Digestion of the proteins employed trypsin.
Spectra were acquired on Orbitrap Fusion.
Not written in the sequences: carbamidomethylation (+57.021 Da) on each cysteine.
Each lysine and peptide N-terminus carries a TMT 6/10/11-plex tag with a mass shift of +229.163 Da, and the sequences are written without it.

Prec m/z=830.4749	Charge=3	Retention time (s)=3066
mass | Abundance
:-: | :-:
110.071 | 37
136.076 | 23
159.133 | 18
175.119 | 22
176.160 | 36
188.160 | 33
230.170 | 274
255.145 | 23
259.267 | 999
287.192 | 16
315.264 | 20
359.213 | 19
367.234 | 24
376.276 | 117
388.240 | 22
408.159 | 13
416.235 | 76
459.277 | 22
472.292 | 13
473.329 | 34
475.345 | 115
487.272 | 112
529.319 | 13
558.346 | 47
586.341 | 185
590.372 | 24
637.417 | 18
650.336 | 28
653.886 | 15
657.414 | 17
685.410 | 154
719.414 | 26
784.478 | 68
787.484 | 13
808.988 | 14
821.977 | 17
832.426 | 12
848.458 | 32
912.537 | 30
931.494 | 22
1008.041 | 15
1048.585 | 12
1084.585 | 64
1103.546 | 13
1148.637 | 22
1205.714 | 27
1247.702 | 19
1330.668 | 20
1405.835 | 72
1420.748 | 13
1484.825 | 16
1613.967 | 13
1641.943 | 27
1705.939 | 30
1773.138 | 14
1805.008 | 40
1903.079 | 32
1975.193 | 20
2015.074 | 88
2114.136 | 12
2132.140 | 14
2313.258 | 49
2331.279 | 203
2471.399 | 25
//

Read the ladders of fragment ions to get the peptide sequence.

The precursor's neutral mass is 2488.403 Da, given m/z 830.4749 and charge 3+.

The y series is read from the C-terminus and starts from water plus a proton (19.018):
y1 376.276: +357.258 = K(+229.16)
y2 475.345: +99.069 = V
y3 590.372: +115.027 = D
y4 719.414: +129.042 = E
y5 848.458: +129.044 = E
y6 1205.714: +357.256 = K(+229.16)
y8 1405.835: +200.121 = perhaps L/I + S, or T + V (order unknown)
y? 1705.939: +300.104 = perhaps H + Y, or N + W (order unknown)
y? 1805.008: +99.069 = V
From the last y ion to the whole peptide (MH+): 684.40 = a gap that this step does not resolve

Stepping through the b ions from the N-terminus, beginning from a proton (1.007):
b1 287.192: +286.185 = G with the terminal +229.16
b2 416.235: +129.043 = E
b3 487.272: +71.037 = A
b4 586.341: +99.069 = V
b5 685.410: +99.069 = V
b6 784.478: +99.068 = V
b7 912.537: +128.059 = Q
b9 1084.585: +172.048 = perhaps D + G (order unknown)
b? 2015.074: +930.489 = a gap that this step does not resolve
b? 2114.136: +99.062 = V
The gap from the last b ion to the whole peptide (MH+, less water) is 357.26, which corresponds to K(+229.16)

What the steps support is GEAVVVQ(172.048 Da)(200.121 Da)KEEDVK; they leave the rest open.

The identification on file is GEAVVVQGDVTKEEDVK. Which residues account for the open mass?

172.048: GD, 172.048 by calculation
200.121: VT, 200.116 by calculation
The whole peptide comes to 2488.399 Da, against 2488.403 measured.

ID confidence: confident
Peak assignments: y1 at 376.276, y2 at 475.345, y3 at 590.372, y4 at 719.414, y5 at 848.458, y6 at 1205.714, y7 2+ at 653.886, y8 at 1405.835, y11 at 1705.939, y12 at 1805.008, b1 at 287.192, b2 at 416.235, b3 at 487.272, b4 at 586.341, b5 at 685.410, b6 at 784.478, b7 at 912.537, b9 at 1084.585, b15 at 2015.074, b15 2+ at 1008.041, b16 at 2114.136, a2 at 388.240, a3 at 459.277, a4 at 558.346, a5 at 657.414, cleaved tag at 230.170